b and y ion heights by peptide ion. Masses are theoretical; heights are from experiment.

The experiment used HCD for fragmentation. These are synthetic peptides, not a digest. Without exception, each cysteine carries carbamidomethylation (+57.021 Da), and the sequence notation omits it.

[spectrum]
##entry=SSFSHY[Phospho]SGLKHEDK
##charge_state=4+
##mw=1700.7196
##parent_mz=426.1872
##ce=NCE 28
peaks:
147.113[529] <y1>
175.071[470] <b2>
262.140[430] <y2>
264.624[270] <y4++>
328.672[110] <y5++>
385.214[50] <y6++>
391.182[200] <y3>
431.859[500] <y10+++>
457.241[100] <y8++>
460.870[989] <y11+++>
509.892[999] <y12+++>
528.241[629] <y4>
538.903[669] <y13+++>
578.755[440] <y9++>
647.285[689] <y10++>
656.336[180] <y5>
690.801[969] <y11++>
769.420[40] <y6>
826.442[50] <y7>
913.474[60] <y8>
1156.503[160] <y9>

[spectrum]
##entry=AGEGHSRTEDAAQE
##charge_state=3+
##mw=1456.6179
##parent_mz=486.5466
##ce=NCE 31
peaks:
129.066[20] <b2>
148.060[300] <y1>
258.108[60] <b3>
276.119[10] <y2>
398.688[10] <b8++>
452.189[20] <b5>
463.210[60] <b9++>
520.723[569] <b10++>
539.221[20] <b6>
556.242[999] <b11++>
591.760[659] <b12++>
600.766[110] <y11++>
655.790[100] <b13++>
925.412[20] <b9>
1040.439[30] <b10>
1111.476[40] <b11>
1182.513[70] <b12>

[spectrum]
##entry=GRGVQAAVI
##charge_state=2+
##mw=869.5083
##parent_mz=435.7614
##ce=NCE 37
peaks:
132.102[380] <y1>
214.130[50] <b2>
231.170[160] <y2>
249.643[50] <b5++>
285.161[70] <b6++>
320.680[20] <b7++>
370.220[50] <b4>
498.278[220] <b5>
569.315[769] <b6>
640.353[999] <b7>
739.421[110] <b8>

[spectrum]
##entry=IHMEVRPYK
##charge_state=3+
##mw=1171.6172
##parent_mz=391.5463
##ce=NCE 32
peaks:
147.113[391] <y1>
251.150[767] <b2>
310.176[130] <y2>
331.703[463] <y5++>
382.191[174] <b3>
383.705[58] <b6++>
396.224[58] <y6++>
407.229[319] <y3>
432.231[29] <b7++>
461.744[478] <y7++>
511.233[29] <b4>
513.763[29] <b8++>
530.274[623] <y8++>
563.330[188] <y4>
662.398[796] <y5>
791.441[999] <y6>
922.482[666] <y7>

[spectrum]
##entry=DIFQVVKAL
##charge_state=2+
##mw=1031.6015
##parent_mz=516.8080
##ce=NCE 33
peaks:
132.102[270] <y1>
203.139[350] <y2>
229.118[709] <b2>
329.218[170] <y6++>
331.234[999] <y3>
376.187[210] <b3>
402.753[230] <y7++>
430.302[749] <y4>
529.371[749] <y5>
603.314[360] <b5>
657.429[180] <y6>
804.498[699] <y7>
901.514[180] <b8>

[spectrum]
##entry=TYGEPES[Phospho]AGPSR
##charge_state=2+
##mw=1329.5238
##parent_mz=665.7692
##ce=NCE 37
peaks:
175.119[350] <y1>
265.118[999] <b2>
322.140[889] <b3>
359.204[250] <y3>
416.225[450] <y4>
440.682[609] <y8++>
451.182[70] <b4>
487.262[480] <y5>
654.261[110] <y6>
880.356[310] <y8>
1066.420[190] <y10>

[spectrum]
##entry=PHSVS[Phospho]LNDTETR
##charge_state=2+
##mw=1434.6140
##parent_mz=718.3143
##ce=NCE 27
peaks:
175.119[50] <y1>
235.119[999] <b2>
276.167[170] <y2>
322.151[90] <b3>
405.209[30] <y3>
421.219[60] <b4>
506.257[210] <y4>
701.302[70] <b6>
735.327[140] <y6>
848.411[140] <y7>
930.372[60] <b8>
1015.409[130] <y8>
1114.478[40] <y9>
1160.462[40] <b10>
1201.510[320] <y10>

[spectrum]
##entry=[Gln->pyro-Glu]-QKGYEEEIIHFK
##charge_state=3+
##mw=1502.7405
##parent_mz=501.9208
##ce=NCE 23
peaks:
147.113[110] <y1>
216.124[90] <y3++>
240.134[300] <b2>
272.666[210] <y4++>
294.181[330] <y2>
295.134[50] <b5++>
297.156[40] <b3>
329.208[270] <y5++>
359.656[70] <b6++>
393.729[170] <y6++>
424.177[60] <b7++>
431.240[539] <y3>
458.250[120] <y7++>
460.219[260] <b4>
522.772[80] <y8++>
544.324[999] <y4>
589.262[430] <b5>
604.303[50] <y9++>
605.791[200] <b10++>
632.814[500] <y10++>
657.408[609] <y5>
679.325[50] <b11++>
718.304[370] <b6>
786.451[290] <y6>
847.347[609] <b7>
915.493[90] <y7>
960.431[210] <b8>
1073.515[70] <b9>

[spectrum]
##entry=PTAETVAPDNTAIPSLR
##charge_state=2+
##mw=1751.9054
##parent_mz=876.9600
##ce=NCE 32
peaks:
175.119[30] <y1>
199.108[80] <b2>
270.145[90] <b3>
375.235[10] <y3>
399.187[280] <b4>
472.288[380] <y4>
500.235[150] <b5>
542.293[20] <y10++>
577.812[20] <y11++>
585.372[40] <y5>
599.304[110] <b6>
656.409[40] <y6>
670.341[110] <b7>
757.457[30] <y7>
871.500[140] <y8>
986.527[30] <y9>
1083.579[999] <y10>
1154.616[609] <y11>
1168.548[10] <b12>
1253.685[170] <y12>
1281.632[20] <b13>
1354.733[120] <y13>
1483.775[30] <y14>
1554.812[30] <y15>

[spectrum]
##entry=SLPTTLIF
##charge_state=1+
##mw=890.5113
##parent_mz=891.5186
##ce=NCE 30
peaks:
166.086[95] <y1>
201.123[143] <b2>
279.170[452] <y2>
298.176[214] <b3>
399.224[143] <b4>
500.271[666] <b5>
613.356[904] <b6>
691.403[999] <y6>
726.440[238] <b7>